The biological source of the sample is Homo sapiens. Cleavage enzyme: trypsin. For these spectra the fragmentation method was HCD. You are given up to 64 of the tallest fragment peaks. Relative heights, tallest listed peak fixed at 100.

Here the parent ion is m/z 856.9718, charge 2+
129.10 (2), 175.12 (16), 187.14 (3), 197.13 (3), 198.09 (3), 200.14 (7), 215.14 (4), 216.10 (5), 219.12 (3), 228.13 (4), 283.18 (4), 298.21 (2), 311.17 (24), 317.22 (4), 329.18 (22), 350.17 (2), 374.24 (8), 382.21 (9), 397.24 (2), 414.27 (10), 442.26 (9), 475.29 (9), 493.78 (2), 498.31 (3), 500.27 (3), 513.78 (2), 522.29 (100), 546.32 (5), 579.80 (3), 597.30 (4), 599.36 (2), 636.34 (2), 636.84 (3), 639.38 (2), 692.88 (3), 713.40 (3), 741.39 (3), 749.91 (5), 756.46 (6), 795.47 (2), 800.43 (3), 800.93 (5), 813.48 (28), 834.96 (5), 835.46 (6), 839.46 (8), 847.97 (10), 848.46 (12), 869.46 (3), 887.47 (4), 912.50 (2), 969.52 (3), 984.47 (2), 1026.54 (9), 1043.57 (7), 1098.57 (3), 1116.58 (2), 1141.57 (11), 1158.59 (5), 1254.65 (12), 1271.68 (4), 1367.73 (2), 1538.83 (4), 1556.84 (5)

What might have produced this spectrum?
- LTNILDGGAQNTALRR (very high, 99%)

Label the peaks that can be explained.
y1 +R = 175.12 | y9^2+ = 493.78 | y10 +G = 1043.57 | y10^2+ = 522.29 | y11 +D = 1158.59 | y11^2+ = 579.80 | y12 +L = 1271.68 | y12^2+ = 636.34 | y13^2+ +I = 692.88 | y14^2+ +N = 749.91 | y15^2+ +T = 800.43 | b2 +LT = 215.14 | b3 +N = 329.18 | b4 +I = 442.26 | b15 = 1538.83 | y4-17 = 498.31 | y5-17 = 599.36 | y6-17 = 713.40 | y8-17 = 912.50 | y9-17 = 969.52 | y10-17 = 1026.54 | y10-17^2+ = 513.78 | y11-17 = 1141.57 | y12-17 = 1254.65 | y13-17 = 1367.73 | y14-17^2+ = 741.39 | b2-18 = 197.13 | b3-18 = 311.17 | a2 = 187.14 | a4 = 414.27 | precursor-18^2+ = 847.97 | precursor-17^2+ = 848.46 | internal TN-18 = 198.09 | internal NI-28 = 200.14 | internal TN = 216.10 | internal NI = 228.13 | y12^2+ iso1 = 636.84 | y15^2+ iso1 = 800.93

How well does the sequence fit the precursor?
We calculate m/z 856.9737, so the error is -2.3 ppm.

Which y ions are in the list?
y1, y9, y10, y11, y12, y13, y14 and y15.

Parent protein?
Peroxisomal acyl-coenzyme A oxidase 2 (ACOX2, Q99424), residues 36 to 51.

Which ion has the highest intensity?
You are looking at y10^2+ at m/z 522.29, which corresponds to the last 10 residues (GGAQNTALRR), charge 2+.